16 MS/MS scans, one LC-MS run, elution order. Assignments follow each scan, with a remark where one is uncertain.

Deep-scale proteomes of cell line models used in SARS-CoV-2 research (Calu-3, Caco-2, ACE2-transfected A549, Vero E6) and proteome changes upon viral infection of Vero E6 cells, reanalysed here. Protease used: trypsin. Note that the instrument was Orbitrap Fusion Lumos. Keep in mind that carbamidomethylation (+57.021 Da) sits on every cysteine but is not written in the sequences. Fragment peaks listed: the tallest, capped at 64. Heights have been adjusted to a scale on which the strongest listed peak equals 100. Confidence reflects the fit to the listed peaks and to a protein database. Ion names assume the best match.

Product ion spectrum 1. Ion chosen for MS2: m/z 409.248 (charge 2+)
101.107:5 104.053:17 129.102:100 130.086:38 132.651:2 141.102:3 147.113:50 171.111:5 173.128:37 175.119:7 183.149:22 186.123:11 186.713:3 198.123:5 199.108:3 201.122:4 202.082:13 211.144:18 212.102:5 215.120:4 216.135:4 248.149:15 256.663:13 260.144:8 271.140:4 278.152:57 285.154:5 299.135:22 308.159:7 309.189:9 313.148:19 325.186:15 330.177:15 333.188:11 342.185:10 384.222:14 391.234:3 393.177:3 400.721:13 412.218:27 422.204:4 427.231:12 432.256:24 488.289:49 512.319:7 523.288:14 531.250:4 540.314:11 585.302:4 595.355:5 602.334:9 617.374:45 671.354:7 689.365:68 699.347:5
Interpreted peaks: -
Top hit: no confident match

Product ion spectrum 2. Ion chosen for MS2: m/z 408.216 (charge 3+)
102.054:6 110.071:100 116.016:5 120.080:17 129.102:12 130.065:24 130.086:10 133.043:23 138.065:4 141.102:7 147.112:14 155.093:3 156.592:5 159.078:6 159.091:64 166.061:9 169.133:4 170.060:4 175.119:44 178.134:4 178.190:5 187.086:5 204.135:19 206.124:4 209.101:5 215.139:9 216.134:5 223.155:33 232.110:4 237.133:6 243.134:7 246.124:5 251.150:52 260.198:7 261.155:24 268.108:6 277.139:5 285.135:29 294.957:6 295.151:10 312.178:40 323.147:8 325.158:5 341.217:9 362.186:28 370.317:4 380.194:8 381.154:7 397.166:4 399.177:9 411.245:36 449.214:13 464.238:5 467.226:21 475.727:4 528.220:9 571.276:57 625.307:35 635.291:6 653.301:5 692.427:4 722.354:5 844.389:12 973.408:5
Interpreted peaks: -
Top hit: unknown

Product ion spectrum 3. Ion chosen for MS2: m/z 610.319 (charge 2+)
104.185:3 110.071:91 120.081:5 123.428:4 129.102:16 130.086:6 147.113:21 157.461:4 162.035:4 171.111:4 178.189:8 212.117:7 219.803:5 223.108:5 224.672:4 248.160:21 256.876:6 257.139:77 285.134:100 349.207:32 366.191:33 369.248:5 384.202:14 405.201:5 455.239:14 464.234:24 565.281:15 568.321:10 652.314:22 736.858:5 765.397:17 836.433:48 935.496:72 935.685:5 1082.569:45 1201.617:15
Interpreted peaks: -
Top hit: no peptide assigned

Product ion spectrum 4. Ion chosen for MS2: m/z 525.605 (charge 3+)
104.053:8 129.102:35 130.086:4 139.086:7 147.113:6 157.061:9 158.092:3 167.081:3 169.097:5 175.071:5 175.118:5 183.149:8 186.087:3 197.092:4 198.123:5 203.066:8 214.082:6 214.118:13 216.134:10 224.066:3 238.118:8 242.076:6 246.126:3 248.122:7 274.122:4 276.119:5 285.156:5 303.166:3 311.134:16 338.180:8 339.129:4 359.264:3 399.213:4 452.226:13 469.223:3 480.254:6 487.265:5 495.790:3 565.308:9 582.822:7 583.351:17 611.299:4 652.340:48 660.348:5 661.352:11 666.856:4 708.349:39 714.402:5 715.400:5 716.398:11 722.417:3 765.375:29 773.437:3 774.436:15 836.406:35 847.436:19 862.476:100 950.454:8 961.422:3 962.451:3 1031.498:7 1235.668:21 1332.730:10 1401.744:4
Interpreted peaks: -
Top hit: no confident match
A peptide near this m/z would explain some peaks: VNAGPMAYAR, 2+, precursor 525.26. Ions: 175.118 is y1+, 214.118 is b2+, 285.156 is b3+, 480.254 is y4+, 611.299 is y5+, 708.349 is y6+, 765.375 is y7+, 836.406 is y8+, 950.454 is y9+

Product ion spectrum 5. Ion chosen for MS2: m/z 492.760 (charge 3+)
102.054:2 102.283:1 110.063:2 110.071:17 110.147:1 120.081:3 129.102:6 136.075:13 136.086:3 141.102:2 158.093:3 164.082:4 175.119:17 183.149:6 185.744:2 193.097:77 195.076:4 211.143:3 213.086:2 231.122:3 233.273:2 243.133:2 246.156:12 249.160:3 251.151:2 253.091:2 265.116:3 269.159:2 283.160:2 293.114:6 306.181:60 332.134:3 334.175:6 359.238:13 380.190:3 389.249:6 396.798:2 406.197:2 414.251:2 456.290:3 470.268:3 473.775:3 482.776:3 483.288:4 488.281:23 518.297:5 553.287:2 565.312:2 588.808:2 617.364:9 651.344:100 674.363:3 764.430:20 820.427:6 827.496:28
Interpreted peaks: -
Top hit: no reliable match

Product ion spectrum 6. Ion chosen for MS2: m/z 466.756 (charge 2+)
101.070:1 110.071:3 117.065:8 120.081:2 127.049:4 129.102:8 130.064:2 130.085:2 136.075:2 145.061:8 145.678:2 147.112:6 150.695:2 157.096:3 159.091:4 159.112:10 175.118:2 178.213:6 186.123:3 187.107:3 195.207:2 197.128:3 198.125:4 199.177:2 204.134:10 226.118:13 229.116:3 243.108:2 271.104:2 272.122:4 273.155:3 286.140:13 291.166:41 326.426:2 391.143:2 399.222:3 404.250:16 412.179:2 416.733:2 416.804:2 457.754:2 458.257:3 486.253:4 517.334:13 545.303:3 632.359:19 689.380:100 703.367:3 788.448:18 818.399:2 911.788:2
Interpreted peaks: 147.112 is y1+ +K, 204.134 is y2+ +G, 291.166 is y3+ +S, 632.359 is y6+ +ELV, 689.380 is y7+ +G, 129.102 is y1-H2O+, 130.085 is y1-NH3+, 186.123 is y2-H2O+, 187.107 is y2-NH3+, 226.118 is b2-H2O+, 412.179 is b4-H2O+, 273.155 is a3+, 457.754 is parent-H2O++, 117.065 is internal-SG-CO, 127.049 is internal-SG-H2O, 145.061 is internal-SG, 399.222 is internal-GELV
Top hit: KDGELVSGK
Estimated probability: 85%

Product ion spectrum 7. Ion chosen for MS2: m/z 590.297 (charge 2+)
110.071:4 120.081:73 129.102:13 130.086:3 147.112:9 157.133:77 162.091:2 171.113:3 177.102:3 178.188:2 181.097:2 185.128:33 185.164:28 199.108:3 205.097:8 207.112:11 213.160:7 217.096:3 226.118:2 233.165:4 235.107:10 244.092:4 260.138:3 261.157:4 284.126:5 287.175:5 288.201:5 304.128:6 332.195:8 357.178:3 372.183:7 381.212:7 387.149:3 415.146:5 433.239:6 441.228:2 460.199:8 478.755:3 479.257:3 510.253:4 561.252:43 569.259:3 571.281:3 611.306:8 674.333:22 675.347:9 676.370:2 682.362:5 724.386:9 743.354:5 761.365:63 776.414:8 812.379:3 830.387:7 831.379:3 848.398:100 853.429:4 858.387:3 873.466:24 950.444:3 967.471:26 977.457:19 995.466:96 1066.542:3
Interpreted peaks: 147.112 is y1+ +K, 261.157 is y2+ +N, 332.195 is y3+ +A, 995.466 is y10+, 185.128 is b2+ +IA, 761.365 is b8+, 848.398 is b9+ +S, 129.102 is y1-H2O+, 130.086 is y1-NH3+, 977.457 is y10-H2O+, 571.281 is b6-H2O+, 743.354 is b8-H2O+, 830.387 is b9-H2O+, 157.133 is a2+
Top hit: IAMMAATASANK
Estimated probability: 25%

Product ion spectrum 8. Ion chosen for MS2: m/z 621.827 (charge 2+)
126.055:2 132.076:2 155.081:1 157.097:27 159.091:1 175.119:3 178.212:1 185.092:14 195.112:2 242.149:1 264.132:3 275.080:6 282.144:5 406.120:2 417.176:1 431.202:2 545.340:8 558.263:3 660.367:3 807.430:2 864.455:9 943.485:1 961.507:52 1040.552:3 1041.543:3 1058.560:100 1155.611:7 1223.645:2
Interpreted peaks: 175.119 is y1+ +R, 545.340 is y5+, 660.367 is y6+ +D, 807.430 is y7+ +F, 864.455 is y8+ +G, 961.507 is y9+ +P, 1058.560 is y10+ +P, 1155.611 is y11+ +P, 185.092 is b2+ +SP, 282.144 is b3+ +P, 1040.552 is y10-H2O+, 1041.543 is y10-NH3+, 264.132 is b3-H2O+, 157.097 is a2+, 155.081 is internal-PG, 195.112 is internal-PP, 417.176 is internal-PGFD
Top hit: SPPPGFDSVIAR
Estimated probability: 99%

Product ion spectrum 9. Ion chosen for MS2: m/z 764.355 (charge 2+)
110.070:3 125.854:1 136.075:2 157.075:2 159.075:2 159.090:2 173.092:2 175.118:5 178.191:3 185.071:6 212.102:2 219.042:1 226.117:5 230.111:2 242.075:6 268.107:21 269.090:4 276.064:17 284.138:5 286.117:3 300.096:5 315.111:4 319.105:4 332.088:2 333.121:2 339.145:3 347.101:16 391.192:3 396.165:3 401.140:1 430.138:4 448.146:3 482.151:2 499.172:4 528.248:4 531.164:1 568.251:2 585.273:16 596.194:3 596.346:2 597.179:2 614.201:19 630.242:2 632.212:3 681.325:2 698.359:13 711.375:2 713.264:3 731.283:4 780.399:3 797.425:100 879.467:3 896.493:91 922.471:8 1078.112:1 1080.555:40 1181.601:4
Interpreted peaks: -
Top hit: no peptide assigned

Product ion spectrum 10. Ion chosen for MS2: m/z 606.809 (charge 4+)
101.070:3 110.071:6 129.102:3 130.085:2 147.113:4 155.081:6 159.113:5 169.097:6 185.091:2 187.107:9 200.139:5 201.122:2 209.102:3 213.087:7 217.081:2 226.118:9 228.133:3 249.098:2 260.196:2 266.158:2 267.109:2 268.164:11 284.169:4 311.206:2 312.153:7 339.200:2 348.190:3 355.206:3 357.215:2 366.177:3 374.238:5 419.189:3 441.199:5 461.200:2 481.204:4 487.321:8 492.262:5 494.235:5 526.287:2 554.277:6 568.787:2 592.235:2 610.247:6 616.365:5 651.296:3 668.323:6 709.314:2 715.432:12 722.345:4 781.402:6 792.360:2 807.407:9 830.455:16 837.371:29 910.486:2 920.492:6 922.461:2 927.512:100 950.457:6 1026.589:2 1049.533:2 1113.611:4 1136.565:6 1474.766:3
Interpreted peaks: -
Top hit: no peptide assigned

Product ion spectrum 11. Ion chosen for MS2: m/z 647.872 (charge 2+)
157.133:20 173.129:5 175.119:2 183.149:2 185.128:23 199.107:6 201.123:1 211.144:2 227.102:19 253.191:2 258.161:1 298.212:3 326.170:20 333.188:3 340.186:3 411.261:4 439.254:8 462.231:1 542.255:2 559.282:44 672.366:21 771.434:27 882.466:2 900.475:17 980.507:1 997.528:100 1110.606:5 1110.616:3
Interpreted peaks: 175.119 is y1+ +R, 771.434 is y6+, 900.475 is y7+ +E, 997.528 is y8+ +P, 1110.616 is y9+ +I, 185.128 is b2+ +AL, 298.212 is b3+ +I, 882.466 is y7-H2O+, 980.507 is y8-NH3+, 157.133 is a2+, 183.149 is internal-IP-CO, 199.107 is internal-PE-CO, 211.144 is internal-IP, 227.102 is internal-PE, 340.186 is internal-IPE
Top hit: ALIPELKPEER
Estimated probability: 35%
Competing matches: ALIEPLKPEER (confidence 10%)
These differ by one swap of neighbours.

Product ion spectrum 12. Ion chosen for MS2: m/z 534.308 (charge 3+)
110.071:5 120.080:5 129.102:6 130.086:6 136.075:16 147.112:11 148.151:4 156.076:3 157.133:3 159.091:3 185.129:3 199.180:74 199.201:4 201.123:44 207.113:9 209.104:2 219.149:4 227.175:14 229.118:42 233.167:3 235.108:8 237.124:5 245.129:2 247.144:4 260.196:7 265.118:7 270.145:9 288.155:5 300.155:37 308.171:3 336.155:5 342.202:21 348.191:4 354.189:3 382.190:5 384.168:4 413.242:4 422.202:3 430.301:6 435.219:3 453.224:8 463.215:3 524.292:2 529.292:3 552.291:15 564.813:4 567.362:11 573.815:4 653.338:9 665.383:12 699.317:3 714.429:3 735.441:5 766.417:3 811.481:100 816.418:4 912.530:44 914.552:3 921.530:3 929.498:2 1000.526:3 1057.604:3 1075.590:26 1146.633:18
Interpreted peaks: 147.112 is y1+ +K, 260.196 is y2+ +L, 430.301 is y4+ +AV, 567.362 is y5+ +H, 714.429 is y6+ +F, 811.481 is y7+ +P, 912.530 is y8+ +T, 1075.590 is y9+ +Y, 1146.633 is y10+ +A, 573.815 is y10++, 227.175 is b2+ +LI, 342.202 is b3+ +D, 129.102 is y1-H2O+, 130.086 is y1-NH3+, 529.292 is y9-H2O++, 564.813 is y10-H2O++, 199.180 is a2+, 157.133 is internal-LA-CO, 185.129 is internal-LA, 201.123 is internal-ID-CO, 207.113 is internal-AY-CO, 209.104 is internal-HA, 229.118 is internal-ID, 235.108 is internal-AY, 237.124 is internal-YT-CO, 245.129 is internal-PF, 265.118 is internal-YT, 300.155 is internal-DLA, 308.171 is internal-HAV, 336.155 is internal-AYT, 348.191 is internal-LAY, 382.190 is internal-PFH, 413.242 is internal-IDLA, 453.224 is internal-PFHA, 463.215 is internal-DLAY, 552.291 is internal-PFHAV, 110.071 is Imm-H, 120.080 is Imm-F, 136.075 is Imm-Y
Top hit: LIDLAYTPFHAVLK
Estimated probability: 99%

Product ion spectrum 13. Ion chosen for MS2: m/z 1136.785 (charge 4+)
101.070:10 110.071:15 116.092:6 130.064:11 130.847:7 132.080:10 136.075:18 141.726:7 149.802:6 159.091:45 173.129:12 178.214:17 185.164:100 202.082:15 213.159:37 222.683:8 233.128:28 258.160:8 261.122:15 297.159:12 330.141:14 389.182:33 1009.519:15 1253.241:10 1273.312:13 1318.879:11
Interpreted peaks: -
Top hit: unassigned

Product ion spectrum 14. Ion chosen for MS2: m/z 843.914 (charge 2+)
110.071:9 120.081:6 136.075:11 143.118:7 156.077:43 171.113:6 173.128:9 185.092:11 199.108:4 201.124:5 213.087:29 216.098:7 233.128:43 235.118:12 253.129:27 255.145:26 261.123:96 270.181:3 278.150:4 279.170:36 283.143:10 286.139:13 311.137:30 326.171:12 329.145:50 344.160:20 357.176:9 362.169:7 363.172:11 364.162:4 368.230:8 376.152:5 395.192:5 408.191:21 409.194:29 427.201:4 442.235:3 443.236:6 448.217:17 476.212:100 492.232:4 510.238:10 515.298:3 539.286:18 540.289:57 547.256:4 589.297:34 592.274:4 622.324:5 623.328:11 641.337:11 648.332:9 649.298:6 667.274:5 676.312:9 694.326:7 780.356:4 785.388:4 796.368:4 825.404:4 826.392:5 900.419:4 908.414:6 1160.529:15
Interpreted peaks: -
Top hit: unknown

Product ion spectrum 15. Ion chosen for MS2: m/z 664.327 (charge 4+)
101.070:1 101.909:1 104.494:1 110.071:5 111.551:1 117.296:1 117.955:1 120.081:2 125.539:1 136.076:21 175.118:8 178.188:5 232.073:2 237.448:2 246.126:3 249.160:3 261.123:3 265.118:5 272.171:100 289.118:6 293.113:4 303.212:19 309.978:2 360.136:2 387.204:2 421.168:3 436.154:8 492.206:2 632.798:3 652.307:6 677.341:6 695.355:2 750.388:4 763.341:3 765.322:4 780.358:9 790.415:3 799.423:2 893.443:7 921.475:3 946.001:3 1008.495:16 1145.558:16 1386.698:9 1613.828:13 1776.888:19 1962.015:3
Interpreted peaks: 175.118 is y1+ +R, 303.212 is y2+ +K, 677.341 is y6+, 790.415 is y7+ +L, 921.475 is y8+ +M, 1008.495 is y9+ +S, 1145.558 is y10+ +H, 1386.698 is y13+ +GAL, 750.388 is y14++ +L, 1613.828 is y15+ +N, 1776.888 is y16+ +Y, 293.113 is b2+ +YE, 421.168 is b3+ +Q, 492.206 is b4+ +A, 765.322 is b6+ +CI, 387.204 is y7-NH3++, 265.118 is a2+, 232.073 is internal-AC, 360.136 is internal-QAC, 101.070 is Imm-Q, 110.071 is Imm-H, 136.076 is Imm-Y
Top hit: YEQACILYNLGALHSMLGAMDKR
Estimated probability: 99%

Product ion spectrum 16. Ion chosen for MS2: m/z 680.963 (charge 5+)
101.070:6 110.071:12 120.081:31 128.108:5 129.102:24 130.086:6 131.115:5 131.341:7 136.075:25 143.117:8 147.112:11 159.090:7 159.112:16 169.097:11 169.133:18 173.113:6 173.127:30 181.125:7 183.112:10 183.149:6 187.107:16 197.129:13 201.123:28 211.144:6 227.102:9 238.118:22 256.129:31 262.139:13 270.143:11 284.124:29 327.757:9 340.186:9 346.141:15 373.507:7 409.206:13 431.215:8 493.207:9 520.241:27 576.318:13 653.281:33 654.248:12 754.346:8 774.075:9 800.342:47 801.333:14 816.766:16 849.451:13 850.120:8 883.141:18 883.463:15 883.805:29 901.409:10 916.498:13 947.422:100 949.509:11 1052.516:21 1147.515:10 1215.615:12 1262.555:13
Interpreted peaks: -
Top hit: unidentified